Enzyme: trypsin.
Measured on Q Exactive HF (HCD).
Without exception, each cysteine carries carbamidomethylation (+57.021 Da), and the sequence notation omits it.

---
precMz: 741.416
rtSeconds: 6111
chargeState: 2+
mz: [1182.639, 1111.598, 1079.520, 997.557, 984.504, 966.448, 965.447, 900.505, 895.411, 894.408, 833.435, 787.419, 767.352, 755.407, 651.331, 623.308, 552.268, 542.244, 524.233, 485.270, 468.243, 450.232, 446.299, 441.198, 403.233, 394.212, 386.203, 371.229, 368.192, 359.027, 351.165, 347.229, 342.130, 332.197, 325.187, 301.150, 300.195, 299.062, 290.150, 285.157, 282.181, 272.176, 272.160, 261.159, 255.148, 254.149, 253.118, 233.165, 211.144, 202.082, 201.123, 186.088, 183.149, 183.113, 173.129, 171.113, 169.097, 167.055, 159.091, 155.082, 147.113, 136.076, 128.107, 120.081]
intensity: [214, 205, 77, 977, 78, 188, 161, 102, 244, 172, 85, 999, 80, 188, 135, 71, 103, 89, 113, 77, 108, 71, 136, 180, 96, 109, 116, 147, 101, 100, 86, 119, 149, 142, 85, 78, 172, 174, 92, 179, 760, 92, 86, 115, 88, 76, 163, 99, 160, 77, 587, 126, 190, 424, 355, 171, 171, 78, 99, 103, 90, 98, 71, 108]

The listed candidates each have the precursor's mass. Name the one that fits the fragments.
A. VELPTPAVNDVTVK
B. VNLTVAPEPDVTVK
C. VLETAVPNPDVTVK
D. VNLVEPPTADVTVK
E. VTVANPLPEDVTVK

Choice E (VTVANPLPEDVTVK).

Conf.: 99%
Fragment annotation: y1+ = 147.113 | internal-VA = 171.113 | a2+ = 173.129 | b2-H2O+ = 183.113 | internal-PL-CO = 183.149 | internal-AN = 186.088 | b2+ = 201.123 | internal-PL = 211.144 | internal-TVA-H2O = 254.149 | internal-TVA = 272.160 | b3-H2O+ = 282.181 | internal-VAN = 285.157 | b3+ = 300.195 | internal-NPL = 325.187 | internal-PED = 342.130 | y3+ = 347.229 | b4+ = 371.229 | internal-TVAN = 386.203 | y7++ = 394.212 | internal-PEDV = 441.198 | y4+ = 446.299 | b5-NH3+ = 468.243 | b5+ = 485.270 | internal-PEDVT = 542.244 | internal-PLPED = 552.268 | internal-PLPEDV = 651.331 | y7+ = 787.419 | y8+ = 900.505 | y9+ = 997.557 | y10+ = 1111.598 | y11+ = 1182.639